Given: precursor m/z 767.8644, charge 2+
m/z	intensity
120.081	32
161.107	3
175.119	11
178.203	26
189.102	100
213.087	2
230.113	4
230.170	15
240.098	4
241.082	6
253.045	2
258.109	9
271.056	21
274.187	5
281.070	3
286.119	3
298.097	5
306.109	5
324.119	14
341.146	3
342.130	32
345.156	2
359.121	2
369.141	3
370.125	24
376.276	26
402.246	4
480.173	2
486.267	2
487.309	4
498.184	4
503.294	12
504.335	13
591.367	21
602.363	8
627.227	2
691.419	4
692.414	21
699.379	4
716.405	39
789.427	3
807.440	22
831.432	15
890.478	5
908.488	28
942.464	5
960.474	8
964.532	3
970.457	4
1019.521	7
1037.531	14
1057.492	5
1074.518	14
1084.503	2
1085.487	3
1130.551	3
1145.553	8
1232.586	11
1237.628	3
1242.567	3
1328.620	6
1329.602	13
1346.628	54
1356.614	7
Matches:
- C(cam)HSGEC(cam)ISLDK(tmt) - 55%
Measured neutral mass: 1533.714 Da
Matched peaks:
* 230.170 = whole tag
* 298.097 = b2
* 376.276 = y1
* 691.419 = y4
* 964.532 = y6
* 1237.628 = y9

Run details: Source species: Mus musculus. Sample conditions: run type: fraction series; material: liver; genotype: Hlcs floxed; time: 24 h fasted; tmt mix: eGFP-injected control and iCre-injected Hlcs liver knockout; fraction: 9. Proteolysis: trypsin. Fragmentation by HCD; spectra measured on Orbitrap Fusion Lumos.